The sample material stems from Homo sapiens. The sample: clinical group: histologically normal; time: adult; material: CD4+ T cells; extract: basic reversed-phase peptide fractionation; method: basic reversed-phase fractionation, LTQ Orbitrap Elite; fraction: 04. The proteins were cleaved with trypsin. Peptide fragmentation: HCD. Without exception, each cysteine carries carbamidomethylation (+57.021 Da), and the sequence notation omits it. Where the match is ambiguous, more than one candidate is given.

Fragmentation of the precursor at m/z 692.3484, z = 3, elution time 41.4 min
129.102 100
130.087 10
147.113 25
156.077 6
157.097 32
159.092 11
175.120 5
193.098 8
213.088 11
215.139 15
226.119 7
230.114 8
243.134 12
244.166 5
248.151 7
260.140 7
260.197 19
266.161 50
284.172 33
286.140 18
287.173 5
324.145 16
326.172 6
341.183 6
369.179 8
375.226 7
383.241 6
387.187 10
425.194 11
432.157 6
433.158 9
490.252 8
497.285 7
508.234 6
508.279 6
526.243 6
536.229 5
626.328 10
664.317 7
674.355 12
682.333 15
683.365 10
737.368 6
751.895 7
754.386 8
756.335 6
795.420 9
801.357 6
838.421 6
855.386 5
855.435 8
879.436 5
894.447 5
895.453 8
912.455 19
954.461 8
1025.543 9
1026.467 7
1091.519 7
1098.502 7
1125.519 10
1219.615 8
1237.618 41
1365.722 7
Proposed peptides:
1. [Carbamyl]-IETWHKPDLGTQENVHK, probability 0.99
Mods: carbamylation on the N-terminus
Share of listed intensity explained: 69%
Bond coverage: 15 of 16
Measured neutral mass: 2074.023 Da
Stretches of unproven order: P7-D8
Identified fragments: a1+ (129.102), y1-NH3+ (130.087), y1+ (147.113), b1+ (157.097), imm W (159.092), internal-PD (213.088), internal-TQ (230.114), y2-H2O+ (266.161), y2+ (284.172), b2+ (286.140), internal-WH (324.145), internal-PDL (326.172), internal-KPD (341.183), b3-H2O+ (369.179), y3+ (383.241), b3+ (387.187), internal-TWH (425.194), y4+ (497.285), y5+ (626.328), y12-H2O++ (674.355), y12++ (683.365), y6-NH3+ (737.368), y13++ (751.895), y6+ (754.386), b6+ (838.421), y7+ (855.435), y8-H2O+ (894.447), y15++ (895.453), y8+ (912.455), y9+ (1025.543), y11-H2O+ (1219.615), y11+ (1237.618), y12+ (1365.722)